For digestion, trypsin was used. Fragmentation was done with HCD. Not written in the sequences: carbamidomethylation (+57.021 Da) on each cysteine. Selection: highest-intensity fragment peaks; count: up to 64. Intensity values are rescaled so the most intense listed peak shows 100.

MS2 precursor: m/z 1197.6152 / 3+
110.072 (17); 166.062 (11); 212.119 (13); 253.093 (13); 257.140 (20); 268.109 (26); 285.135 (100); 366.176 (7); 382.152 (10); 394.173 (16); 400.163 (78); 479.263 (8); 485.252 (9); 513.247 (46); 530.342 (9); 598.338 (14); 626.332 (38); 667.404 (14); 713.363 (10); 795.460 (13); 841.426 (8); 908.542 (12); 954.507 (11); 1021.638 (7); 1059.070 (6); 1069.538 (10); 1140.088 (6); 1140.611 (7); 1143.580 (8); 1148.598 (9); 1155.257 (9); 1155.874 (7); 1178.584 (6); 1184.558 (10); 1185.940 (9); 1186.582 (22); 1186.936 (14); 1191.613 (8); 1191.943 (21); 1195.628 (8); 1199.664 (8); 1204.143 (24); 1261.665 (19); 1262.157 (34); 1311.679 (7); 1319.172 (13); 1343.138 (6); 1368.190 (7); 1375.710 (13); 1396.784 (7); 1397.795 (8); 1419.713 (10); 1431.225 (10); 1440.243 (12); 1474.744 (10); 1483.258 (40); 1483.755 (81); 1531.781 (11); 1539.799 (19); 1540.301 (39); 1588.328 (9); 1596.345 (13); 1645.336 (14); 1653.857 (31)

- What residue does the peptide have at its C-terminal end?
  K = lysine.

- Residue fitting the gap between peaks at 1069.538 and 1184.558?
  The peaks are 115.020 apart, matching aspartate (D) with residue mass 115.027.

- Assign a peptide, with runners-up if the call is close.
  #1 FHDLLSQLDDQYSRFSLENNFLLQHNIRK 99%

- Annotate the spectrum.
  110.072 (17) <Imm-H>; 166.062 (11) <none>; 212.119 (13) <none>; 253.093 (13) <internal HD>; 257.140 (20) <a2>; 268.109 (26) <none>; 285.135 (100) <b2>; 366.176 (7) <internal HDL>; 382.152 (10) <b3-H2O>; 394.173 (16) <none>; 400.163 (78) <b3>; 479.263 (8) <internal HDLL>; 485.252 (9) <a4>; 513.247 (46) <b4>; 530.342 (9) <y4>; 598.338 (14) <a5>; 626.332 (38) <b5>; 667.404 (14) <y5>; 713.363 (10) <b6>; 795.460 (13) <y6>; 841.426 (8) <b7>; 908.542 (12) <y7>; 954.507 (11) <b8>; 1021.638 (7) <y8>; 1059.070 (6) <none>; 1069.538 (10) <b9>; 1140.088 (6) <none>; 1140.611 (7) <none>; 1143.580 (8) <none>; 1148.598 (9) <y28(3+)>; 1155.257 (9) <none>; 1155.874 (7) <none>; 1178.584 (6) <none>; 1184.558 (10) <b10>; 1185.940 (9) <none>; 1186.582 (22) <none>; 1186.936 (14) <none>; 1191.613 (8) <parent-H2O(3+)>; 1191.943 (21) <parent-NH3(3+)>; 1195.628 (8) <y19-NH3(2+)>; 1199.664 (8) <none>; 1204.143 (24) <y19(2+)>; 1261.665 (19) <y20(2+)>; 1262.157 (34) <y20(2+) iso1>; 1311.679 (7) <none>; 1319.172 (13) <y21(2+)>; 1343.138 (6) <none>; 1368.190 (7) <none>; 1375.710 (13) <y22(2+)>; 1396.784 (7) <y11>; 1397.795 (8) <y11 iso1>; 1419.713 (10) <none>; 1431.225 (10) <y23-NH3(2+)>; 1440.243 (12) <none>; 1474.744 (10) <y24-NH3(2+)>; 1483.258 (40) <y24(2+)>; 1483.755 (81) <y24(2+) iso1>; 1531.781 (11) <none>; 1539.799 (19) <y25(2+)>; 1540.301 (39) <y25(2+) iso1>; 1588.328 (9) <none>; 1596.345 (13) <y26(2+)>; 1645.336 (14) <y27-NH3(2+)>; 1653.857 (31) <y27(2+)>